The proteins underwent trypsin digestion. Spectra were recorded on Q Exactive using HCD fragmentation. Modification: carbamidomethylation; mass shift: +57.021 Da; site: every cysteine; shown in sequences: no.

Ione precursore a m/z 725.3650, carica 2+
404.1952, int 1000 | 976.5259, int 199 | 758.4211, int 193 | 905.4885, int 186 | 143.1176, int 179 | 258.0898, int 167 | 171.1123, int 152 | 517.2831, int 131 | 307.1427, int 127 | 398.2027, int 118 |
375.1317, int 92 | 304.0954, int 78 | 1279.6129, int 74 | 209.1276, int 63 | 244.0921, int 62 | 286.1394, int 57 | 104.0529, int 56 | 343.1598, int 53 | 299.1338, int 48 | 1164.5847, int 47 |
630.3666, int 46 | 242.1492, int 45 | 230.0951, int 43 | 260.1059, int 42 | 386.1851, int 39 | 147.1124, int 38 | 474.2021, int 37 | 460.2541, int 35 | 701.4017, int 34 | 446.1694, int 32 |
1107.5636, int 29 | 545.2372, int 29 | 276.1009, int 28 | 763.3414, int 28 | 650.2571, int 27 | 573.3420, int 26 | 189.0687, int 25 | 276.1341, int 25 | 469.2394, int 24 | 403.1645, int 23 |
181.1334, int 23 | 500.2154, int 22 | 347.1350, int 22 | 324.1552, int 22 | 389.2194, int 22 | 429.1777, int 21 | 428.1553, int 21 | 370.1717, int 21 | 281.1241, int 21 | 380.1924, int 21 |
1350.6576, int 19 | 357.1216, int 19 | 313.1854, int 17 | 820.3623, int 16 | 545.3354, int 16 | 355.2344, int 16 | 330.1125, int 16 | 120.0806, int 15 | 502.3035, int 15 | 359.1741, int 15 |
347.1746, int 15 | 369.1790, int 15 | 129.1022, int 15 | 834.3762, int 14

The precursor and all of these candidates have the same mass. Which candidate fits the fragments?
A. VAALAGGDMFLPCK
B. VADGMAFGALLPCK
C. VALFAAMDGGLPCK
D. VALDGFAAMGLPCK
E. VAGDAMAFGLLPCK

VADGMAFGALLPCK (B). The matched b and y ions number 9 for A, 19 for B, 9 for C, 7 for D and 14 for E.

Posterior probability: 99%
Peak assignments:
- y3, 404.1952
- y9, 976.5259
- y7, 758.4211
- y8, 905.4885
- a2, 143.1176
- internal PC, 258.0898
- b2, 171.1123
- y4, 517.2831
- y2, 307.1427
- internal ADGM, 375.1317
- internal DGM, 304.0954
- y12, 1279.6129
- internal ADG, 244.0921
- b3, 286.1394
- immonium M, 104.0529
- b4, 343.1598
- y11, 1164.5847
- y5, 630.3666
- internal GAL, 242.1492
- internal PC-CO, 230.0951
- internal GMA, 260.1059
- y3-H2O, 386.1851
- y1, 147.1124
- b5, 474.2021
- y6, 701.4017
- y10, 1107.5636
- b6, 545.2372
- internal GM, 189.0687
- internal AFG, 276.1341
- internal FGAL, 389.2194
- y13, 1350.6576
- b9, 820.3623
- internal GALL, 355.2344
- immonium F, 120.0806
- y1-H2O, 129.1022